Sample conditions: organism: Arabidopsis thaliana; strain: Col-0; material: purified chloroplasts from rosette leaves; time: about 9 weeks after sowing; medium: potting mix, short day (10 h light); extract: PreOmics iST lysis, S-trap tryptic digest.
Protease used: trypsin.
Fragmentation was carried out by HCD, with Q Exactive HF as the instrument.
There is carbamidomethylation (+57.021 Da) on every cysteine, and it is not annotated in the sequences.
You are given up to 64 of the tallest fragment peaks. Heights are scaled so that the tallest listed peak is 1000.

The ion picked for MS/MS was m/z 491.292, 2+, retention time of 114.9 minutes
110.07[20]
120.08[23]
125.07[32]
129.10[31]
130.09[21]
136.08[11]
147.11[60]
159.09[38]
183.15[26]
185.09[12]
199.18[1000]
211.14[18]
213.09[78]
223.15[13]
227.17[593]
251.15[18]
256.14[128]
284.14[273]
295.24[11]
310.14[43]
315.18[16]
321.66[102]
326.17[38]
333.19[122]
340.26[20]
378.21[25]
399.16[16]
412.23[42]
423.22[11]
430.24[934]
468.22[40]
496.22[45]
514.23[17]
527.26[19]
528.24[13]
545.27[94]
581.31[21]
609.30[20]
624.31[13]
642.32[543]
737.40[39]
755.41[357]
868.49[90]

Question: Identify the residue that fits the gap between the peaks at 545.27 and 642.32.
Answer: With a residue mass of 97.05, proline (P) matches the gap of 97.05.

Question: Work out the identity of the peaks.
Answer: 129.10 (y(1)-H2O); 130.09 (y(1)-NH3); 147.11 (y(1)); 159.09 (imm W); 183.15 (int. LP-CO); 185.09 (int. PD-CO); 199.18 (a(2)); 211.14 (int. LP); 213.09 (int. PD); 227.17 (b(2)); 256.14 (int. PW-CO); 284.14 (int. PW); 310.14 (int. PDP); 315.18 (y(2)-H2O); 321.66 (y(5)(2+)); 326.17 (int. LPD); 333.19 (y(2)); 340.26 (b(3)); 378.21 (y(6)(2+)); 399.16 (int. DPW); 412.23 (y(3)-H2O); 423.22 (int. LPDP); 430.24 (y(3)); 496.22 (int. PDPW); 527.26 (y(4)-H2O); 528.24 (y(4)-NH3); 545.27 (y(4)); 624.31 (y(5)-H2O); 642.32 (y(5)); 737.40 (y(6)-H2O); 755.41 (y(6)); 868.49 (y(7))

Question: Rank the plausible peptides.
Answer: LLLPDPWK
Est. probability: 99%